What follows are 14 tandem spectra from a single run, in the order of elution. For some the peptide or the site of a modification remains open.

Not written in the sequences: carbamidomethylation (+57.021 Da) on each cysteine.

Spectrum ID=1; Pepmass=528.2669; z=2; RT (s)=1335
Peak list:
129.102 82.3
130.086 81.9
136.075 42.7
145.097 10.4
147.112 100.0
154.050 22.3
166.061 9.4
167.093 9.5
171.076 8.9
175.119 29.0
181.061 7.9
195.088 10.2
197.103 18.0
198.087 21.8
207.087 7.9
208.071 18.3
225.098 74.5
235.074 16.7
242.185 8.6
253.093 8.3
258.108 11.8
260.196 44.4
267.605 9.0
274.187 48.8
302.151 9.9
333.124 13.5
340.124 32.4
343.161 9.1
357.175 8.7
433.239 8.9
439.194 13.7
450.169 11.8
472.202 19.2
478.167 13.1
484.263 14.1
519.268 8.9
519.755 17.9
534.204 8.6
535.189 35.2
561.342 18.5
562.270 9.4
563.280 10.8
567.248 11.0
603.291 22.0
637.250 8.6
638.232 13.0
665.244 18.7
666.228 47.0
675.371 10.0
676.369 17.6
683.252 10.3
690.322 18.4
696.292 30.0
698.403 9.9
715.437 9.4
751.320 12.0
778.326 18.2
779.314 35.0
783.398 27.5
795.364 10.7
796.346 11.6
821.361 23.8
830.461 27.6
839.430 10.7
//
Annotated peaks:
147.11  y1 +K
260.20  y2 +L
561.34  y5 +GML
698.40  y6 +H
683.25  b6
796.35  b7 +L
129.10  y1-H2O
130.09  y1-NH3
242.19  y2-H2O
225.10  b2-H2O
340.12  b3-H2O
478.17  b4-NH3
534.20  b5-H2O
535.19  b5-NH3
267.61  b5-H2O++
665.24  b6-H2O
666.23  b6-NH3
333.12  b6-H2O++
778.33  b7-H2O
779.31  b7-NH3
519.27  p-H2O++
519.76  p-NH3++
167.09  int(HG-CO)
195.09  int(HG)
253.09  int(N(+0.98)H)
302.15  int(GML)
Sequence: QNN(+0.98)HGMLLK 0.50; QN(+0.98)NHGMLLK 0.45
Same sequence; the site is what is uncertain.
Observed mass: 1054.519 Da

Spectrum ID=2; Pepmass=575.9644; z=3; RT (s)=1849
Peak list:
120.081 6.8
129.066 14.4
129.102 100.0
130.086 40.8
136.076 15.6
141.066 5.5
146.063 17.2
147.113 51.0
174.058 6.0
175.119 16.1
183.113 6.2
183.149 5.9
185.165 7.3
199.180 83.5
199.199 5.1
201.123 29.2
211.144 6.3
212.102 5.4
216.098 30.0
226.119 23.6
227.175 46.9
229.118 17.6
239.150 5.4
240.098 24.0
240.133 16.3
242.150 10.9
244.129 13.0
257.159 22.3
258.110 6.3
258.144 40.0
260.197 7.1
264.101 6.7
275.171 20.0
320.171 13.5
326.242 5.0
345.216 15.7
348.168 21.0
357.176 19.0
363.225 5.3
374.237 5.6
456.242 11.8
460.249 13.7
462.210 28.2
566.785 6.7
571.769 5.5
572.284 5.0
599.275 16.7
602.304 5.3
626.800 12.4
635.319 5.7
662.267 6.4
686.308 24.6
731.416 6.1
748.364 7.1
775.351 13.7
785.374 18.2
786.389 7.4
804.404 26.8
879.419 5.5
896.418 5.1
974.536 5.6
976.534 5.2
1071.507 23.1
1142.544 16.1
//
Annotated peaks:
147.11  y1 +K
462.21  y4 +GEE
599.28  y5 +H
686.31  y6 +S
785.37  y7 +V
1071.51  y10 +GTQ
1142.54  y11 +A
571.77  y11++
227.18  b2 +LL
326.24  b3 +V
129.10  y1-H2O
130.09  y1-NH3
258.14  y2-H2O
896.42  y8-NH3
626.80  y12-H2O++
199.18  a2
357.18  int(VEQ)
Sequence: LLVEQAGTQVSHGEEK via the M+1 peak 0.99
PTMs: none
Chemical formula: C73H121N21O27
Intensity explained: 50%
Observed mass: 1724.871 Da (M+1 peak)
Order not shown by the fragments: E4-Q5, G7-Q9, G13-E15

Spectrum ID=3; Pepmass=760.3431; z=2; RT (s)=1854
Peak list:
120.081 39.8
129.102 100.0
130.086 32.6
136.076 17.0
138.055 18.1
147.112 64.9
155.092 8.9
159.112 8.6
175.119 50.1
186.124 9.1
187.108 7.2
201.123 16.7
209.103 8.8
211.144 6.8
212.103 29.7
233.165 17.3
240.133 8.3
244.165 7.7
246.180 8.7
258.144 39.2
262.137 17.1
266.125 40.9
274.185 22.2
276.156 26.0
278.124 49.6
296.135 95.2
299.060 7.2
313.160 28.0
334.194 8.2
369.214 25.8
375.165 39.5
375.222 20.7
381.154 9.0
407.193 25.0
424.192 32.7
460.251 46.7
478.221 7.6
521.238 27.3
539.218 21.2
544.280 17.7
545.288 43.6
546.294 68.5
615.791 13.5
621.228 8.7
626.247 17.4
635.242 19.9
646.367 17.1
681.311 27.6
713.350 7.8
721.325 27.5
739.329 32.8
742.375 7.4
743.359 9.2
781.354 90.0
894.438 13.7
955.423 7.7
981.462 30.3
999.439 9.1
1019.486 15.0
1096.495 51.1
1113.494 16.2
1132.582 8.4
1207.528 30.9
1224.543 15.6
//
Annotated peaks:
147.11  y1 +K
276.16  y2 +E
407.19  y3 +M
521.24  y4 +N
781.35  y6 +PY
894.44  y7 +L
981.46  y8 +S
1096.50  y9 +N(+0.98)
1224.54  y10 +Q
681.31  y11++ +H
296.14  b3 +SAH
424.19  b4 +Q
539.22  b5 +N(+0.98)
626.25  b6 +S
739.33  b7 +L
999.44  b9 +PY
1113.49  b10 +N
129.10  y1-H2O
130.09  y1-NH3
258.14  y2-H2O
1207.53  y10-NH3
278.12  b3-H2O
721.33  b7-H2O
201.12  int(SL)
209.10  int(AH)
211.14  int(LP)
266.13  int(HQ)
375.17  int(PYN)
381.15  int(HQN(+0.98))
136.08  Imm-Y
Sequence: SAHQN(+0.98)SLPYNMEK 0.99
PTMs: deamidation on N5
Chemical formula: C64H98N18O23S
Intensity explained: 61%
Observed mass: 1518.672 Da
Order not shown by the fragments: S1-A2, P8-Y9

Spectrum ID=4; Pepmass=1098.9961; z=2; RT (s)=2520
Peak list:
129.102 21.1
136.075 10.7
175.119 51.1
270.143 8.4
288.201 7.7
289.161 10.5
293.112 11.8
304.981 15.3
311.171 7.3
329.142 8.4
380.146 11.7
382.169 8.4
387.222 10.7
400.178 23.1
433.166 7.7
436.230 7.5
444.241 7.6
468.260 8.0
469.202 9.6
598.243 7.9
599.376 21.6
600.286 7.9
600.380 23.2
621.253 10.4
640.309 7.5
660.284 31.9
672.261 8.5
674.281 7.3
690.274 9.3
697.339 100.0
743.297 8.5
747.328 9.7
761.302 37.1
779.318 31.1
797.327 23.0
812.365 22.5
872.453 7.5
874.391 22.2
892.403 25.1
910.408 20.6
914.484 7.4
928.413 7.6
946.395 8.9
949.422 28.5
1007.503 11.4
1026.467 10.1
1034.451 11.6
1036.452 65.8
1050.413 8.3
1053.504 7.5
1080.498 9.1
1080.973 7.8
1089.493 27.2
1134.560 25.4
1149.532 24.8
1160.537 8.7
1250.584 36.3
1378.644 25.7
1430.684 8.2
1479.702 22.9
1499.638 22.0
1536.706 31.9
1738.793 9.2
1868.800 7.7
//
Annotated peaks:
175.12  y1 +R
289.16  y2 +N
436.23  y3 +F
640.31  y5 +GF
697.34  y6 +G
812.37  y7 +D
949.42  y8 +H
1036.45  y9 +S
1149.53  y10 +L
1250.58  y11 +T
1378.64  y12 +Q
1536.71  y14 +SA
1738.79  y16 +SN(+0.98)
1034.45  y19++ +AEE
660.28  b6
946.40  b9 +SAQ
1160.54  b11 +TL
1499.64  b14 +SHD
311.17  b3-H2O
928.41  b9-H2O
1089.49  p-H2O++
Sequence: KAEESN(+0.98)SAQTLSHDGGFFNR via the M+1 peak 0.90
PTMs: deamidation on N6
Chemical formula: C92H138N28O35
Intensity explained: 49%
Observed mass: 2195.978 Da (M+1 peak)
Order not shown by the fragments: A2-E4, S5-N6, S7-A8, G16-F17

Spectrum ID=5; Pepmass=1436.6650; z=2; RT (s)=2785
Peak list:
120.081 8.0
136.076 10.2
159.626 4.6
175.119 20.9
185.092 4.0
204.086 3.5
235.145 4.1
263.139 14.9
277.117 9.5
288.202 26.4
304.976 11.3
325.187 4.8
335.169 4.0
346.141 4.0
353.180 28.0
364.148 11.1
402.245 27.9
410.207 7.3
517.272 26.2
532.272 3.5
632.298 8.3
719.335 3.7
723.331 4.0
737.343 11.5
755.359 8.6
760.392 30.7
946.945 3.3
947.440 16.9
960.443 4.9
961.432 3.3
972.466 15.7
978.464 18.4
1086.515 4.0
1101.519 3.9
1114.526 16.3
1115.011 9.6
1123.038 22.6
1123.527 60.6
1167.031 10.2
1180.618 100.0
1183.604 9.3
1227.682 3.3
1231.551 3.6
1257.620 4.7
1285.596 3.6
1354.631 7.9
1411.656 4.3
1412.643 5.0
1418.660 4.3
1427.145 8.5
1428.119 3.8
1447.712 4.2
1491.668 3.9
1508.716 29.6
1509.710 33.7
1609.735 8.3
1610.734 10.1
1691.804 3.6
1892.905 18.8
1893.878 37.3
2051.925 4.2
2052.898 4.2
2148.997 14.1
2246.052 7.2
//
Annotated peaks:
175.12  y1 +R
402.25  y3 +QV
517.27  y4 +D
632.30  y5 +D
760.39  y6 +K
972.47  y8 +PD
1086.52  y9 +N
1412.64  y13
1509.71  y14 +P
755.36  y14++
1610.73  y15 +T
1893.88  y18 +PGE
947.44  y18++
2051.93  y20 +GT
2149.00  y21 +P
2246.05  y22 +P
1123.53  y22++
1167.03  y23++ +S
1231.55  y24++ +E
263.14  b2 +VY
410.21  b3 +F
723.33  b6 +ESP
978.46  b9 +PGT
1491.67  y14-H2O
1115.01  y22-NH3++
960.44  b9-H2O
1114.53  b11-H2O
235.15  a2
1427.15  p-H2O++
185.09  int(SP)
277.12  int(FE)
346.14  int(FES-H2O)
353.18  int(PPGT)
364.15  int(FES)
120.08  Imm-F
136.08  Imm-Y
Sequence: VYFESPPGTPGETPGPGN(+0.98)NPDKDDQVR via the M+1 peak 0.85
PTMs: deamidation on N18
Chemical formula: C124H183N33O46
Intensity explained: 62%
Observed mass: 2871.315 Da (M+1 peak)
Order not shown by the fragments: V1-Y2, G8-T9, P10-E12, G15-N18, P20-D21, Q25-V26

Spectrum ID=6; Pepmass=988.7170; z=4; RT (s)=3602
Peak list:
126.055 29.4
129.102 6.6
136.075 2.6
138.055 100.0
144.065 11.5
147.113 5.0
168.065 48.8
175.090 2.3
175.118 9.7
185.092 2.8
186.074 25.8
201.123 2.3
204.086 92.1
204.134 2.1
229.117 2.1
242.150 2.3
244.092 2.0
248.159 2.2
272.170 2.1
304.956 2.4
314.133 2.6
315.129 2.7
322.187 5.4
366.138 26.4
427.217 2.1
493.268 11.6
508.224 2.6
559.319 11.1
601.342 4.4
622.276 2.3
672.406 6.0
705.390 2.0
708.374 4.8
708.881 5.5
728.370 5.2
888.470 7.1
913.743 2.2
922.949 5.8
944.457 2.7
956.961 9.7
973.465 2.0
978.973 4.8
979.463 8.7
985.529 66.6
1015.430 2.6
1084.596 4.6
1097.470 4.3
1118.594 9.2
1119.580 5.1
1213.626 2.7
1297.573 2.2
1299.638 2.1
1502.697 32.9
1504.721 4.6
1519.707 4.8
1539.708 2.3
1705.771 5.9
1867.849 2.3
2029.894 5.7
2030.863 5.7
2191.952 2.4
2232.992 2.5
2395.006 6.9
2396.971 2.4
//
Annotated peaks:
175.12  y1 +R
559.32  y5
672.41  y6 +L
888.47  y8 +SE
985.53  y9 +P
493.27  y9++
1084.60  y10 +V
1213.63  y11 +E
979.46  y28+++
1015.43  b10
508.22  b10++
622.28  b12++ +VE
1539.71  b16
1097.47  b11-NH3
1297.57  b13-NH3
314.13  int(PSE)
315.13  int(ENA)
427.22  int(PSEL)
Sequence: QKGDSPSDAEVEAGPAGQDKPEVMENAEVPSELPSSLR via the M+1 peak 0.85
PTMs: none
Chemical formula: C164H264N46O65S
Intensity explained: 23%
Observed mass: 3950.839 Da (M+1 peak)
Order not shown by the fragments: Q1-E10, V11-E12, A13-A16, G17-A27, S31-E32, P34-L37

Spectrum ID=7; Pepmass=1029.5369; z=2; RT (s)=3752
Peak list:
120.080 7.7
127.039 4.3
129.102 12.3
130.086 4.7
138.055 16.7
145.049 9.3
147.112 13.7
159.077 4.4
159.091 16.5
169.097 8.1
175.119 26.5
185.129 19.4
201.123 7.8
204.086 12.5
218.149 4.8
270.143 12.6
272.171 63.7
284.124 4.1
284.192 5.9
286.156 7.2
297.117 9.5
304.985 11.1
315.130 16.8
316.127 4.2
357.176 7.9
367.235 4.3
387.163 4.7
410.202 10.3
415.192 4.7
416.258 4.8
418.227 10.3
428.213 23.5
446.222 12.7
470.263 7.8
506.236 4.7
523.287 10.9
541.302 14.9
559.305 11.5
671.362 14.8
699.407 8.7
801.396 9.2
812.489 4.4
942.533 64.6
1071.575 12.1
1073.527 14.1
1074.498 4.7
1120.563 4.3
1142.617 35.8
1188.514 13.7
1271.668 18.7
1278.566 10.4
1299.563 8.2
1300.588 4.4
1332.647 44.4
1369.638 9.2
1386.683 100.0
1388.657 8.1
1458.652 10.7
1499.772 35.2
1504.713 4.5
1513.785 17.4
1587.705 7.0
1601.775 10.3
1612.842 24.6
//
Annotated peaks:
175.12  y1 +R
416.26  y3 +QI
942.53  y8
1071.58  y9 +E
1142.62  y10 +A
1271.67  y11 +E
1386.68  y12 +N(+0.98)
1499.77  y13 +I
1612.84  y14 +L
159.08  b2 +AS
446.22  b5 +SSI
559.31  b6 +L
1369.64  y12-NH3
315.13  b4-H2O
428.21  b5-H2O
541.30  b6-H2O
418.23  a5
201.12  int(SI)
Sequence: ASSSILIN(+0.98)EAEPTTNIQIR 0.99
PTMs: deamidation on N8
Chemical formula: C87H148N24O33
Intensity explained: 46%
Observed mass: 2057.059 Da
Order not shown by the fragments: A1-S2, S3-I5, P12-I16, Q17-I18

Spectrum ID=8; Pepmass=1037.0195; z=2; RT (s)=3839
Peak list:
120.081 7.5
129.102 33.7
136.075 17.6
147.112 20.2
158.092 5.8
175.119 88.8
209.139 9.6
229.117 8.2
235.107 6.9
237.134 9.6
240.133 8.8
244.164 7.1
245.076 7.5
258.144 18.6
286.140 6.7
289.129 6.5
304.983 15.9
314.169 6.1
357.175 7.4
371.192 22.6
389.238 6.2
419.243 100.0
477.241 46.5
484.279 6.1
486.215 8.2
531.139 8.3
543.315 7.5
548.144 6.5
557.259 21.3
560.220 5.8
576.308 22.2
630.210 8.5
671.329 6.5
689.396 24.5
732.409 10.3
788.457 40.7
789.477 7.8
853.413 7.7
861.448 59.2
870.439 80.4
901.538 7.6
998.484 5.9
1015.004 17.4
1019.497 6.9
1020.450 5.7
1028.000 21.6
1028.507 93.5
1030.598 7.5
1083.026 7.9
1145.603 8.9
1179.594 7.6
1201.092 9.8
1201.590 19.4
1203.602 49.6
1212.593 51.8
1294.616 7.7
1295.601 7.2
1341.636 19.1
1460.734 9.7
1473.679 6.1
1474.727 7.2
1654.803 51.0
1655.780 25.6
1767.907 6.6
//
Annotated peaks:
175.12  y1 +R
419.24  y3 +IM
732.41  y6 +VVD
861.45  y7 +E
1203.60  y10 +QVD
870.44  b7
1212.59  b10 +QVD
1341.64  b11 +E
671.33  b11++
1654.80  b14 +VVD
158.09  y1-NH3
289.13  y2-NH3
853.41  b7-NH3
1028.51  p-NH3++
229.12  int(EV)
245.08  int(DE)
314.17  int(VVD)
Sequence: RLQQTQN(+0.98)QVDEVVDIMR 0.90
PTMs: deamidation on N7
Chemical formula: C85H145N27O31S
Intensity explained: 52%
Observed mass: 2072.024 Da
Order not shown by the fragments: R1-N7, Q8-D10, V12-D14, I15-M16

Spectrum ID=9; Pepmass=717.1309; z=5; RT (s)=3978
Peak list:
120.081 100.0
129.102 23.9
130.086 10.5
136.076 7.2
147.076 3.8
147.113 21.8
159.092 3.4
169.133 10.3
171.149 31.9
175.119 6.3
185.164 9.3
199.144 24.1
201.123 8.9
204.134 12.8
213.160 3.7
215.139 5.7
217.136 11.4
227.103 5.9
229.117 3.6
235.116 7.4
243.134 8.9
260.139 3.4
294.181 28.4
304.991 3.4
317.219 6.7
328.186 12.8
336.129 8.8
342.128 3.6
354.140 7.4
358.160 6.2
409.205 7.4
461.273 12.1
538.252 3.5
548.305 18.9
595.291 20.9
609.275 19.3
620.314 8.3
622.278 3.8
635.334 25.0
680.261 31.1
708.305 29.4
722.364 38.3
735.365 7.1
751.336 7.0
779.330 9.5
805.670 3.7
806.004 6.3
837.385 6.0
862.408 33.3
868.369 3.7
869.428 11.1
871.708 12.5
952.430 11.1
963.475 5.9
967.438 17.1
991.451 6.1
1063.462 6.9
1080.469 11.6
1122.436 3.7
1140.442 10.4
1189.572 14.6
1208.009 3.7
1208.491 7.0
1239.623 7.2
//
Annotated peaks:
147.11  y1 +K
204.13  y2 +G
317.22  y3 +L
461.27  y5 +GS
548.31  y6 +S
635.33  y7 +S
722.36  y8 +S
869.43  y9 +F
199.14  b2 +VV
967.44  b16++
871.71  b23+++
129.10  y1-H2O
130.09  y1-NH3
171.15  a2
185.16  int(VI-CO)
201.12  int(SL)
213.16  int(VI)
215.14  int(IE-CO)
235.12  int(PH)
243.13  int(IE)
120.08  Imm-F
Sequence: VVIEEEMKEEMKEDVDPHSGADDVFSSSGSLGK via the M+1 peak 0.90
PTMs: none
Chemical formula: C150H238N38O59S2
Intensity explained: 50%
Observed mass: 3580.618 Da (M+1 peak)
Order not shown by the fragments: I3-D16, P17-D23, G29-S30

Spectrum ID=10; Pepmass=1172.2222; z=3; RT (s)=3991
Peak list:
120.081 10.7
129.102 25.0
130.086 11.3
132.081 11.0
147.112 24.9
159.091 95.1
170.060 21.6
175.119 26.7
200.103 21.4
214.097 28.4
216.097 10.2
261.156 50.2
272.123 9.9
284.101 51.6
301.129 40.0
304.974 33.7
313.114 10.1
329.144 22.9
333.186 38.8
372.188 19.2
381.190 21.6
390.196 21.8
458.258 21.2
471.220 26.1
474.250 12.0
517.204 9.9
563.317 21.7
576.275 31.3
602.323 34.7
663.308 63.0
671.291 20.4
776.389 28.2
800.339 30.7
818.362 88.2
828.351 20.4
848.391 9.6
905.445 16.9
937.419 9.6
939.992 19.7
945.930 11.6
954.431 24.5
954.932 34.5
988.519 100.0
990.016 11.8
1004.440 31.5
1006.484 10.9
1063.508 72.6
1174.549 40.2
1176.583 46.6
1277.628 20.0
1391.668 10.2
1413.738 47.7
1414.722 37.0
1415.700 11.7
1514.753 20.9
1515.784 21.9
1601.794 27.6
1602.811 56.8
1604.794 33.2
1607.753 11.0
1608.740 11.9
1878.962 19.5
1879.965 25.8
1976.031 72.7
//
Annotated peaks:
147.11  y1 +K
261.16  y2 +N
1878.96  y17
939.99  y17++
1976.03  y18 +P
988.52  y18++
818.36  b13++
129.10  y1-H2O
130.09  y1-NH3
1277.63  y11-NH3
372.19  int(VSGQ)
120.08  Imm-F
159.09  Imm-W
1879.97  y17 isotope
Sequence: EESHFNSNPYFWPSIPTVSGQIENTMFINK via the M+1 peak 0.35
Observed mass: 3513.645 Da (M+1 peak)

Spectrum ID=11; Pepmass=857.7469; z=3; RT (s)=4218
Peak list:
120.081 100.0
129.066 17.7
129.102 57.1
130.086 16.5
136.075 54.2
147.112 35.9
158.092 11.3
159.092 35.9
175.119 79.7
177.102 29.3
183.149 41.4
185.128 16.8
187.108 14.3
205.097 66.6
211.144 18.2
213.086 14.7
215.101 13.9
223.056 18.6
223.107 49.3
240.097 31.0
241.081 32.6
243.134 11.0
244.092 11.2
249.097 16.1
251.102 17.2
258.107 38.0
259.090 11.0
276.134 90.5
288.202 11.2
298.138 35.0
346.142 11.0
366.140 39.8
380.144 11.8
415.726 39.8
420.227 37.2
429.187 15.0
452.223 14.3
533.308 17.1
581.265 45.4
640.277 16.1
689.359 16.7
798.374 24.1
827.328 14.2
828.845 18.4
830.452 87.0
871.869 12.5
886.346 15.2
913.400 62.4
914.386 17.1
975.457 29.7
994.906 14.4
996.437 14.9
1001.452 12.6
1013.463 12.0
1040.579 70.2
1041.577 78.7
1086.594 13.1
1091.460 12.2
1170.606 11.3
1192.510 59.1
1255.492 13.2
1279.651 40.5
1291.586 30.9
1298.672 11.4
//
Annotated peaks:
147.11  y1 +K
420.23  y3 +CL
533.31  y4 +L
415.73  y7++ +PAE
1040.58  y9 +PL
429.19  b3 +QHY
1013.46  b8
129.10  y1-H2O
130.09  y1-NH3
249.10  b2-NH3
640.28  b5-NH3
996.44  b8-NH3
298.14  int(PAE)
136.08  Imm-Y
1041.58  y9 isotope
Sequence: QHYIDLNEEEQEPLPAELCLK via the M+3 peak 0.90
PTMs: only the fixed ones
Chemical formula: C112H174N28O39S
Intensity explained: 27%
Observed mass: 2570.219 Da (M+3 peak)
Order not shown by the fragments: Q1-Y3, I4-E8, E9-E12, P13-L14, P15-E17, C19-L20

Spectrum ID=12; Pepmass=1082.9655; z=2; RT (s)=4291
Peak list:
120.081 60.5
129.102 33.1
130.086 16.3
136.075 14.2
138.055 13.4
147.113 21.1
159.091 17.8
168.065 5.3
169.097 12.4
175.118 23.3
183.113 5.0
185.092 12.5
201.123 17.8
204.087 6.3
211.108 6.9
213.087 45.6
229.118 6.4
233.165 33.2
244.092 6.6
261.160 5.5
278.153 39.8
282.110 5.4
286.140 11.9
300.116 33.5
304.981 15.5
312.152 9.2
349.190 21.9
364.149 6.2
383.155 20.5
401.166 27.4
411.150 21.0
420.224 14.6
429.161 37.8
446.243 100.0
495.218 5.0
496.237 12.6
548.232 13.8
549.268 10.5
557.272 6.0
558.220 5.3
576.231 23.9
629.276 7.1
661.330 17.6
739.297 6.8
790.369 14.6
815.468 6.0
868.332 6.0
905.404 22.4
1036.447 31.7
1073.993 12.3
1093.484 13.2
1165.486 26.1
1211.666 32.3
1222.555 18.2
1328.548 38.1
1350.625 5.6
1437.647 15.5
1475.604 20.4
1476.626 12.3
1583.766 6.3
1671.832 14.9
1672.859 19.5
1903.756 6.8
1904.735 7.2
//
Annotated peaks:
147.11  y1 +K
278.15  y2 +M
349.19  y3 +A
446.24  y4 +P
661.33  y6 +SQ
790.37  y7 +E
905.40  y8 +D
1036.45  y9 +M
1165.49  y10 +E
1328.55  y11 +Y
1475.60  y12 +F
1903.76  y16
261.16  b2 +FL
129.10  y1-H2O
130.09  y1-NH3
557.27  y5-NH3
233.17  a2
169.10  int(PA)
185.09  int(PD-CO)
213.09  int(PD)
282.11  int(PDS-H2O)
300.12  int(PDS)
364.15  int(SEF)
429.16  int(PDSE)
576.23  int(PDSEF)
739.30  int(PDSEFY)
120.08  Imm-F
136.08  Imm-Y
Sequence: FLPDSEFYEMDESQPAMK via the M+1 peak 0.99
PTMs: none
Chemical formula: C96H138N20O33S2
Intensity explained: 61%
Observed mass: 2163.916 Da (M+1 peak)
Order not shown by the fragments: F1-L2, P3-E6, S13-Q14

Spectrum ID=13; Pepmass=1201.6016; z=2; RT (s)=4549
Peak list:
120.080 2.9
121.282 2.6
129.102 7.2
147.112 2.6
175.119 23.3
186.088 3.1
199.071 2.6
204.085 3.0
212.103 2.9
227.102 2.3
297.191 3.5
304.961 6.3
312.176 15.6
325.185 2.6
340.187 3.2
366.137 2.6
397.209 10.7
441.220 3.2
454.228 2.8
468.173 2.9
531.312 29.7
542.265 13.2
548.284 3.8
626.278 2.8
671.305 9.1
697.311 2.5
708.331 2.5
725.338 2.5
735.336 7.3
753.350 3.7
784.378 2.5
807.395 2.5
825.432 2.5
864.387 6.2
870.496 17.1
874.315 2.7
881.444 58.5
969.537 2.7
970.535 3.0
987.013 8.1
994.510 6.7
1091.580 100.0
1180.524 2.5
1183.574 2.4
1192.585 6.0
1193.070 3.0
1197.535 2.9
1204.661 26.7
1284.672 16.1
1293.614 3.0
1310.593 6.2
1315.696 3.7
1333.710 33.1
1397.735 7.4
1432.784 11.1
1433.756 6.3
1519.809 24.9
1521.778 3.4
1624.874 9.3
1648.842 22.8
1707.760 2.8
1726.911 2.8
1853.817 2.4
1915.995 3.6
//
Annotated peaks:
175.12  y1 +R
312.18  y2 +H
441.22  y3 +E
542.27  y4 +T
671.31  y5 +E
881.44  y7 +PL
1091.58  y9 +PL
1204.66  y10 +L
1333.71  y11 +E
1432.78  y12 +V
1519.81  y13 +S
1648.84  y14 +E
1916.00  y17 +PGL
987.01  y18++ +G
186.09  b2 +GQ
753.35  b9
1197.54  b13
1315.70  y11-H2O
735.34  b9-H2O
864.39  b10-H2O
1180.52  b13-NH3
1192.59  p-NH3++
212.10  int(GPG)
325.19  int(GPGL)
340.19  int(ELP)
397.21  int(PGLE)
Sequence: GQAGDGPGLESVELPLPLETEHR via the M+1 peak 0.99
PTMs: none
Chemical formula: C103H165N29O37
Intensity explained: 68%
Observed mass: 2401.189 Da (M+1 peak)
Order not shown by the fragments: G1-Q2, A3-D5, P7-L9, P15-L16, P17-L18

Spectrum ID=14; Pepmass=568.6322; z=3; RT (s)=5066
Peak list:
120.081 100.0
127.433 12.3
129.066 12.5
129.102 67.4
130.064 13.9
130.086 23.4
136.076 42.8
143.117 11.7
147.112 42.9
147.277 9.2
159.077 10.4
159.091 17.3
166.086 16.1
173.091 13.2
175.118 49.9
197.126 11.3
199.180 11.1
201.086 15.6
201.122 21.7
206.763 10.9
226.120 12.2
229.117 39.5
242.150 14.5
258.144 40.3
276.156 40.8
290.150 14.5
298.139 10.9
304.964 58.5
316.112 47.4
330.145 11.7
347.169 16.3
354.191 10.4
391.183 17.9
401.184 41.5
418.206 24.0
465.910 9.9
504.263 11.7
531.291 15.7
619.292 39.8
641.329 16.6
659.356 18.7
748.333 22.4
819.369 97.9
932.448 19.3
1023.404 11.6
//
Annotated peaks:
147.11  y1 +K
276.16  y2 +E
391.18  y3 +D
504.26  y4 +L
619.29  y5 +D
748.33  y6 +E
819.37  y7 +A
932.45  y8 +I
347.17  b3 +QFA
418.21  b4 +A
531.29  b5 +L
659.36  b6 +Q
129.10  y1-H2O
130.09  y1-NH3
258.14  y2-H2O
330.15  b3-NH3
401.18  b4-NH3
173.09  int(AE-CO)
201.09  int(AE)
201.12  int(DL-CO)
229.12  int(DL)
242.15  int(LQ)
290.15  int(FAA)
316.11  int(AED)
120.08  Imm-F
Sequence: QFAALQLIAEDLDEK 0.99
PTMs: none
Chemical formula: C76H122N18O26
Intensity explained: 69%
Observed mass: 1702.875 Da
Order not shown by the fragments: Q1-A3

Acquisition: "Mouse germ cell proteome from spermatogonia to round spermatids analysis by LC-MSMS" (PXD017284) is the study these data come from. Derived from Mus musculus. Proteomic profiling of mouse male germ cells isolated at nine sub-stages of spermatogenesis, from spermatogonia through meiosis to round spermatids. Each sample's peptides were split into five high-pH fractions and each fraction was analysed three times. Cleavage enzyme: trypsin. MS instrument: Q Exactive HF | fragmentation: HCD.